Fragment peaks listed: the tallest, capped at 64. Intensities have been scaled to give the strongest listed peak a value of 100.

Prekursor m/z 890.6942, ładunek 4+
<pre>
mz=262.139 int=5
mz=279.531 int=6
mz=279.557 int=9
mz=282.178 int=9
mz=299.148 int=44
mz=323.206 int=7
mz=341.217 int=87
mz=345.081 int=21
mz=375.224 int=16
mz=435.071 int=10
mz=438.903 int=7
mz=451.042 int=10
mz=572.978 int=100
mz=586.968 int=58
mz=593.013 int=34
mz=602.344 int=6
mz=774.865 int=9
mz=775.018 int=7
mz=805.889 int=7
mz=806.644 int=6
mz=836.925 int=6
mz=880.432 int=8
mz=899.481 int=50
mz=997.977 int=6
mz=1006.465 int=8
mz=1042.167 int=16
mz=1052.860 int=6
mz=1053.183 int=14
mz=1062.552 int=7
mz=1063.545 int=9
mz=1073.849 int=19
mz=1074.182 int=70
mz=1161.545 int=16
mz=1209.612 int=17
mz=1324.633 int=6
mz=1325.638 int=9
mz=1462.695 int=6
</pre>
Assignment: NLIPPAFRPLM[+15.9949]YDEQSPIHDFYPAEVQLDK (probable, 85%)
Theoretical neutral mass: 3558.7493 Da
Error: -0.5 ppm
Bonds covered: 9 of 29
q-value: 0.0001
Residues the ladder does not order: N1-I3, P4-Q15, S16-H19, P23-E25, V26-Q27, D29-K30
Interpreted peaks: 262.14 = y2 +DK | 375.22 = y3 +L | 602.34 = y5 +VQ | 899.48 = y8 +PAE | 1062.55 = y9 +Y | 1209.61 = y10 +F | 1324.63 = y11 +D | 586.97 = y15 3+ | 1073.85 = y27 3+ | 341.22 = b3 +NLI | 323.21 = b3-H2O | 1074.18 = y27 3+ isotope | 1325.64 = y11 isotope

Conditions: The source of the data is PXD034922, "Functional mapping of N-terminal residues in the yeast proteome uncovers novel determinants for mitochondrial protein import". organism=Saccharomyces cerevisiae. Conditions of this sample: strain: BY4741; material: cells; genotype: ARD1-protein A tagged; treatment: bait Ard1p (NatA); extract: IgG affinity purification of translating ribosomes (sel-TRAP). The digestion used trypsin. The peptide ions were fragmented by HCD; the mass spectrometer was Q Exactive.